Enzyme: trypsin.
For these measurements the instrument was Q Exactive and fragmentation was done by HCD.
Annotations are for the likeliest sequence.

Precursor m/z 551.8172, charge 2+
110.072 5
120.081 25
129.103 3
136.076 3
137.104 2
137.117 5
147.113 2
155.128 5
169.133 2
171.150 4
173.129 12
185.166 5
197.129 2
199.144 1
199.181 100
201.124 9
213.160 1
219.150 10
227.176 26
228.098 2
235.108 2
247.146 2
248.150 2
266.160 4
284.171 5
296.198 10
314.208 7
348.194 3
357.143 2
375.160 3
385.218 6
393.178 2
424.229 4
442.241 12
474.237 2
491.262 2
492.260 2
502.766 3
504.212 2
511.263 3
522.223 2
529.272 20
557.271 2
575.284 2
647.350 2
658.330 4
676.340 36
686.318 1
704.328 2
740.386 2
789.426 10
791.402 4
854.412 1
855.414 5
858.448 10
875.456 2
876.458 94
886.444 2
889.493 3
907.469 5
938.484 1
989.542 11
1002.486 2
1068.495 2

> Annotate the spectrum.
ion	m/z
y1 +K[Label:13C(6)15N(2)]	155.13
y2 +E	284.17
y3 +T	385.22
y4 +G	442.24
y5 +S	529.27
y6 +F	676.34
y7 +I	789.43
y8 +S	876.46
y9 +I	989.54
b2 +II	227.18
b3 +S	314.21
y1-18	137.12
y2-18	266.16
y4-18	424.23
y5-18	511.26
y6-18	658.33
y8-18	858.45
b3-18	296.20
a2	199.18
int. IS-28	173.13
int. IS	201.12
int. FS	235.11
int. SIF	348.19
int. FSGT	393.18
immonium F	120.08

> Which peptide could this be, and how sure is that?
IISIFSGTEK[Label:13C(6)15N(2)] (prob. 0.99)